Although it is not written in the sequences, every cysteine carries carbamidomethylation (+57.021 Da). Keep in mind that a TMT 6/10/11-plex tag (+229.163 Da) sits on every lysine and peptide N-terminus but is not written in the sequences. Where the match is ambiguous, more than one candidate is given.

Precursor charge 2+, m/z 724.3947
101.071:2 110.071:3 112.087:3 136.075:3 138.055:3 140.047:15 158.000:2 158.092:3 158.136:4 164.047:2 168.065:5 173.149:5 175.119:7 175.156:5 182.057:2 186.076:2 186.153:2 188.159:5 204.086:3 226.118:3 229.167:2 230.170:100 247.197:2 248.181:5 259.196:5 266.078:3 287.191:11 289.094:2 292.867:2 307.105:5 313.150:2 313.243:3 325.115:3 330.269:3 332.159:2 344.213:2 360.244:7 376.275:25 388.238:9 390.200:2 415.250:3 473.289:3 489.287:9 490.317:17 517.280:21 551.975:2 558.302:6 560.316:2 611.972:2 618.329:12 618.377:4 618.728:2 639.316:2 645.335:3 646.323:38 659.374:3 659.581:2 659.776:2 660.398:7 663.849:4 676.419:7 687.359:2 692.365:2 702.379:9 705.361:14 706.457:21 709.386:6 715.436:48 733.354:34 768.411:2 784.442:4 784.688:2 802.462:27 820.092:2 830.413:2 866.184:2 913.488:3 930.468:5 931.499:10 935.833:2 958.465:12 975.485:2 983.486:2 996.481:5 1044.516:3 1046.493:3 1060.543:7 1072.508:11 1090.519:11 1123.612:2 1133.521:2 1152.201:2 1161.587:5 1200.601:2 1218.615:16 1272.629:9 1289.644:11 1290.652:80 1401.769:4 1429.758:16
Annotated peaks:
mz,ion
101.071,imm Q
230.170,intact tag
259.196,a1
287.191,b1
313.150,int SPQ
360.244,a2
376.275,y1
388.238,b2
473.289,y2-NH3
489.287,a3
490.317,y2
517.280,b3
618.329,a4
618.377,y3
646.323,b4
705.361,a5
733.354,b5
784.442,y5-H2O
802.462,y5
830.413,b6
913.488,y6-H2O
930.468,a7
931.499,y6
958.465,b7
1044.516,a8
1060.543,y7
1072.508,b8
1161.587,y8
Likeliest peptide: GTEESPQNK (99%)
Molecular formula: C55[13C]8H104N14[15N]2O22
Calculated mass: 1446.7720 Da
Share of listed intensity explained: 49%
From protein: Failed axon connections homolog (NEMVEDRAFT_v1g98829, A7RZI7)
Protein's organism: Nematostella vectensis

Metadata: This one is from Nematostella vectensis. The sample was digested using trypsin. Instrument of acquisition: Q Exactive.